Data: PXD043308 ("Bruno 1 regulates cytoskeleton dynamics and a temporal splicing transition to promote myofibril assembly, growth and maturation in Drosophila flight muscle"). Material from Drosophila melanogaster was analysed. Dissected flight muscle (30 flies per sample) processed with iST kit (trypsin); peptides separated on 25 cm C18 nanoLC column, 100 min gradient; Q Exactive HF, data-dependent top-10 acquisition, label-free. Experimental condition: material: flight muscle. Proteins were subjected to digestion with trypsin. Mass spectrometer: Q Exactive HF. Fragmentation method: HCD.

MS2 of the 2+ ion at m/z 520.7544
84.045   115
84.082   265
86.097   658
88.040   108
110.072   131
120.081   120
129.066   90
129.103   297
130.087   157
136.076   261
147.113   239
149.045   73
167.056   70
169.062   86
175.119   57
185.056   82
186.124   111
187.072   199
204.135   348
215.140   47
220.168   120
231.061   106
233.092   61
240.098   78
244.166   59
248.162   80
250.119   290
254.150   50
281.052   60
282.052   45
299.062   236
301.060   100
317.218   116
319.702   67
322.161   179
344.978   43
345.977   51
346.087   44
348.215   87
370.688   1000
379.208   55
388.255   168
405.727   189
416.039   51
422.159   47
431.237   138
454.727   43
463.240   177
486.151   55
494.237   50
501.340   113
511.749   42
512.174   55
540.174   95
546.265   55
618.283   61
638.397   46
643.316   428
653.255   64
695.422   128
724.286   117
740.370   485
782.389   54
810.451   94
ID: DN(+0.98)DGHLALGK, 99%
Formula: C43H69N13O17
Precursor mass error: +0.8 ppm
Share of listed intensity explained: 45%
Bonds covered: 9 of 9
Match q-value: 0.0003
Residues whose order the peaks leave open: none
Peaks accounted for: 84.08 K-NH3 immonium | 86.10 L/I immonium | 88.04 a(1) | 110.07 H immonium | 129.10 y(1)-H2O | 130.09 y(1)-NH3 | 147.11 y(1) | 186.12 y(2)-H2O | 204.14 y(2) | 231.06 b(2) | 317.22 y(3) | 319.70 y(6)++ | 346.09 b(3) | 348.22 y(7)++ | 379.21 int GHLA | 388.26 y(4) | 405.73 y(8)++ | 454.73 y(9)-NH3++ | 463.24 y(9)++ | 501.34 y(5) | 511.75 precursor-H2O++ | 512.17 a(5) | 540.17 b(5) | 638.40 y(6) | 653.26 b(6) | 695.42 y(7) | 724.29 b(7) | 810.45 y(8)